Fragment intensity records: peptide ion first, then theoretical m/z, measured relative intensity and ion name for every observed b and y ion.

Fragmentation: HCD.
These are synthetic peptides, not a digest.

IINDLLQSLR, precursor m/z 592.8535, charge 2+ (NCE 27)
BEGIN PEAKS
175.1190 [43] "y1"
227.1754 [357] "b2"
288.2030 [25] "y2"
308.6925 [2] "y5^2"
341.2183 [63] "b3"
365.2345 [2] "y6^2"
375.2350 [128] "y3"
422.7480 [2] "y7^2"
456.2453 [170] "b4"
479.7694 [32] "y8^2"
503.2936 [317] "y4"
536.3115 [55] "y9^2"
569.3293 [69] "b5"
616.3777 [317] "y5"
682.4134 [19] "b6"
729.4617 [141] "y6"
810.4720 [8] "b7"
844.4887 [167] "y7"
897.5040 [3] "b8"
958.5316 [1000] "y8"
1071.6157 [80] "y9"
END PEAKS

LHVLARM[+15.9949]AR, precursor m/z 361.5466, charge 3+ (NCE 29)
BEGIN PEAKS
175.1190 [135] "y1"
246.1561 [89] "y2"
251.1503 [697] "b2"
275.1499 [6] "y4^2"
310.6685 [25] "y5^2"
350.2187 [127] "b3"
367.2105 [308] "y6^2"
393.1915 [28] "y3"
416.7447 [1000] "y7^2"
463.3027 [8] "b4"
485.2742 [303] "y8^2"
534.3398 [15] "b5"
620.3297 [2] "y5"
733.4138 [4] "y6"
END PEAKS

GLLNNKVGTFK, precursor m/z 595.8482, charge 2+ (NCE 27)
BEGIN PEAKS
147.1128 [190] "y1"
171.1128 [236] "b2"
284.1969 [148] "b3"
294.1812 [158] "y2"
395.2289 [42] "y3"
397.2320 [14] "y7^2"
398.2398 [35] "b4"
452.2504 [262] "y4"
454.2534 [269] "y8^2"
510.7955 [1000] "y9^2"
512.2827 [29] "b5"
551.3188 [252] "y5"
567.3375 [177] "y10^2"
640.3777 [21] "b6"
679.4138 [176] "y6"
739.4461 [135] "b7"
793.4567 [323] "y7"
796.4676 [31] "b8"
897.5153 [104] "b9"
907.4996 [766] "y8"
1020.5837 [356] "y9"
1044.5836 [91] "b10"
END PEAKS

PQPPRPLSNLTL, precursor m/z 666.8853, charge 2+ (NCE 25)
BEGIN PEAKS
132.1019 [10] "y1"
226.1186 [826] "b2"
233.1496 [102] "y2"
323.1714 [8] "b3"
346.2336 [8] "y3"
494.2722 [29] "b9^2"
547.3086 [3] "y5"
550.8142 [146] "b10^2"
554.3297 [634] "y10^2"
576.3253 [17] "b5"
601.3380 [232] "b11^2"
618.3589 [9] "y11^2"
757.4454 [15] "y7"
786.4621 [15] "b7"
913.5466 [3] "y8"
987.5370 [24] "b9"
1010.5993 [50] "y9"
1100.6211 [84] "b10"
1107.6521 [1000] "y10"
1201.6688 [3] "b11"
1235.7107 [4] "y11"
END PEAKS

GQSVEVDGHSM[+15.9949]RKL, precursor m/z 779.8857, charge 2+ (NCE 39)
BEGIN PEAKS
186.0873 [1000] "b2"
273.1194 [529] "b3"
372.1878 [62] "b4"
416.2980 [122] "y3"
594.2955 [66] "y10^2"
650.3654 [125] "y5"
787.4243 [63] "y6"
844.4458 [292] "y7"
959.4727 [157] "y8"
1058.5411 [110] "y9"
1187.5837 [163] "y10"
1373.6842 [71] "y12"
END PEAKS

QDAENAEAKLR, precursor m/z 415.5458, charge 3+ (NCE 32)
BEGIN PEAKS
175.1190 [406] "y1"
208.6526 [30] "y3^2"
244.0928 [97] "b2"
244.1712 [193] "y4^2"
288.2030 [426] "y2"
308.6925 [50] "y5^2"
315.1299 [132] "b3"
344.2110 [267] "y6^2"
401.2325 [332] "y7^2"
416.2980 [402] "y3"
465.7538 [187] "y8^2"
479.2173 [15] "b9^2"
487.3351 [1000] "y4"
501.2724 [99] "y9^2"
558.7858 [30] "y10^2"
616.3777 [626] "y5"
687.4148 [303] "y6"
801.4577 [216] "y7"
930.5003 [39] "y8"
END PEAKS

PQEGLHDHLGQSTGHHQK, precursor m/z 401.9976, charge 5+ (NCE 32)
BEGIN PEAKS
147.1128 [186] "y1"
206.6188 [248] "y3^2"
226.1186 [450] "b2"
275.1483 [30] "y4^2"
275.1714 [146] "y2"
303.6590 [135] "y5^2"
305.4753 [156] "b8^3"
331.6665 [44] "b6^2"
354.1828 [188] "y6^2"
355.1612 [190] "b3"
362.1772 [132] "b10^3"
389.1799 [212] "b7^2"
397.6988 [312] "y7^2"
404.8634 [116] "b11^3"
410.5427 [36] "y11^3"
412.1827 [226] "b4"
412.2303 [527] "y3"
448.8849 [53] "y12^3"
457.7094 [1000] "b8^2"
461.7281 [59] "y8^2"
490.2389 [474] "y9^2"
494.5713 [157] "y13^3"
514.2514 [73] "b9^2"
525.2667 [114] "b5"
532.2659 [127] "y14^3"
542.7621 [204] "b10^2"
546.7809 [59] "y10^2"
549.2892 [118] "y4"
551.2731 [175] "y15^3"
594.2873 [32] "y16^3"
606.3107 [316] "y5"
606.7914 [123] "b11^2"
650.3074 [39] "b12^2"
672.8238 [29] "y12^2"
707.3583 [129] "y6"
777.3526 [437] "b7"
794.3904 [270] "y7"
914.4115 [46] "b8"
979.4704 [31] "y9"
END PEAKS

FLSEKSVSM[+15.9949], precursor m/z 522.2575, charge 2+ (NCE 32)
BEGIN PEAKS
166.0532 [304] "y1"
253.0853 [299] "y2"
261.1598 [244] "b2"
303.1683 [5] "b5^2"
348.1918 [34] "b3"
352.1537 [23] "y3"
439.1857 [78] "y4"
448.7233 [8] "y8^2"
477.2344 [18] "b4"
567.2807 [192] "y5"
605.3293 [13] "b5"
692.3614 [31] "b6"
696.3232 [92] "y6"
783.3553 [1000] "y7"
791.4298 [15] "b7"
896.4393 [120] "y8"
END PEAKS

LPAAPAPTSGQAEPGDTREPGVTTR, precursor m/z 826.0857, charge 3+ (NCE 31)
BEGIN PEAKS
175.1190 [107] "y1"
211.1441 [336] "b2"
276.1666 [15] "y2"
282.1812 [674] "b3"
353.2183 [697] "b4"
450.2711 [46] "b5"
508.7778 [541] "y9^2"
521.3082 [132] "b6"
630.3569 [208] "y6"
643.3284 [303] "y12^2"
707.8497 [37] "y13^2"
743.3682 [58] "y14^2"
759.3995 [26] "y7"
807.3975 [30] "y15^2"
835.9083 [72] "y16^2"
879.4243 [104] "y17^2"
929.9481 [74] "y18^2"
978.4745 [566] "y19^2"
1013.9930 [127] "y20^2"
1016.5483 [213] "y9"
1062.5194 [1000] "y21^2"
1098.0380 [128] "y22^2"
1191.6005 [24] "b13"
1285.6495 [43] "y12"
1460.7015 [15] "b16"
END PEAKS

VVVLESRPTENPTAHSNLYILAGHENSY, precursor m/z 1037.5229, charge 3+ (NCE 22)
BEGIN PEAKS
199.1441 [100] "b2"
298.2125 [65] "b3"
383.1561 [41] "y3"
512.1987 [82] "y4"
612.8328 [45] "b11^2"
649.2576 [144] "y5"
706.2791 [494] "y6"
777.3162 [480] "y7"
783.4723 [133] "b7"
809.3864 [261] "y14^2"
815.9310 [477] "b15^2"
844.9050 [90] "y15^2"
859.4470 [341] "b16^2"
890.4003 [579] "y8"
916.4685 [235] "b17^2"
943.9552 [240] "y17^2"
973.0105 [714] "b18^2"
1000.9767 [234] "y18^2"
1003.4843 [259] "y9"
1054.5422 [725] "b19^2"
1111.0842 [1000] "b20^2"
1164.5482 [122] "y21^2"
1166.5476 [301] "y10"
1167.6262 [618] "b21^2"
1203.1448 [711] "b22^2"
1224.6583 [222] "b11"
1231.6555 [311] "b23^2"
1279.6317 [83] "y11"
1286.1147 [129] "y23^2"
1300.1849 [162] "b24^2"
1350.6361 [125] "y24^2"
1364.7063 [75] "b25^2"
1393.6747 [121] "y12"
1407.1781 [121] "y25^2"
1422.7587 [59] "b13"
1456.7123 [175] "y26^2"
1480.7067 [205] "y13"
1617.7656 [101] "y14"
1688.8027 [56] "y15"
END PEAKS